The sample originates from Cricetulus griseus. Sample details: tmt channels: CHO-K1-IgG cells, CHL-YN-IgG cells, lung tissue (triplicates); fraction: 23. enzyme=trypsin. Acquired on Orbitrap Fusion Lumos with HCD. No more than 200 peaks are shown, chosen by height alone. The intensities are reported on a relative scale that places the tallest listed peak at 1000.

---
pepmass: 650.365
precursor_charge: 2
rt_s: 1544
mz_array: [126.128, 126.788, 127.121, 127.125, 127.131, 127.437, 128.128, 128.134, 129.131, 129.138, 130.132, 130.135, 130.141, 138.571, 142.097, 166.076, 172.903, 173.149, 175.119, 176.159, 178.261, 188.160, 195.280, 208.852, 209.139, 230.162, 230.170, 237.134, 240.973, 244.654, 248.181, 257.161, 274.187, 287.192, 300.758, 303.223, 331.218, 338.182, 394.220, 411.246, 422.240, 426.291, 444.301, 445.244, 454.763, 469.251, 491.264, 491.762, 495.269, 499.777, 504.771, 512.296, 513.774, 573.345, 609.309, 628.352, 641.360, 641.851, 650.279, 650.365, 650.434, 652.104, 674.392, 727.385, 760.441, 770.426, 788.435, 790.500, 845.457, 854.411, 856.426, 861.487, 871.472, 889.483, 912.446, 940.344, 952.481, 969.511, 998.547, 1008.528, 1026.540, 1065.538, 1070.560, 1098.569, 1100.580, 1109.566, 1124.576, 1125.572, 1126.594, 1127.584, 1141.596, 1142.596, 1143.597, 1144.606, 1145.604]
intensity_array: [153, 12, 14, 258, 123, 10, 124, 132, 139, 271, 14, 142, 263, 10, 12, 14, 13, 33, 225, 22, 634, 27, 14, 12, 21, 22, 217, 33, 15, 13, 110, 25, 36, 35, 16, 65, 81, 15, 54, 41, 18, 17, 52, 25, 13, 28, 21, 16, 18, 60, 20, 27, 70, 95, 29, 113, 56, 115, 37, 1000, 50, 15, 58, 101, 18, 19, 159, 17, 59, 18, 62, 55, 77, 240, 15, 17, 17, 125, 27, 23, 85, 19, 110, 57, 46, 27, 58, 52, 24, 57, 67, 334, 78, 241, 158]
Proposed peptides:
1) [TMT6plex]-TLETNTHVR, confident, 99%
Elemental formula: C52[13C]4H95N16[15N]O18
Calculated monoisotopic mass: 1298.7146 Da
Explained intensity: 64%
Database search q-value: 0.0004
Observed mass: 1298.715 Da
Fragment assignments: y1 +R (175.119), y2 +V (274.187), y3 +H (411.246), y4 +T (512.296), y6 +TN (727.385), y7 +E (856.426), y8 +L (969.511), b1 +[TMT6plex]-T (331.218), b2 +L (444.301), b3 +E (573.345), b4 +T (674.392), b5 +N (788.435), b6 +T (889.483), b7 +H (1026.540), b7^2 (513.774), y2-NH3 (257.161), y3-NH3 (394.220), y4-NH3 (495.269), y5-NH3 (609.309), y8-NH3 (952.481), b2-H2O (426.291), b5-H2O (770.426), b6-H2O (871.472), b7-H2O (1008.528), b7-H2O^2 (504.771), a1 (303.223), a5 (760.441), a6 (861.487), a7 (998.547), precursor-H2O^2 (641.360), precursor-NH3^2 (641.851), precursor^2 (650.365), internal-HV-CO (209.139), internal-HV (237.134), internal-THV (338.182), cleaved tag (230.170), tag reporter (126.128), tag reporter (127.121), tag reporter (127.125), tag reporter (127.131), tag reporter (128.128), tag reporter (128.134), tag reporter (129.131), tag reporter (129.138), tag reporter (130.132), tag reporter (130.135), tag reporter (130.141)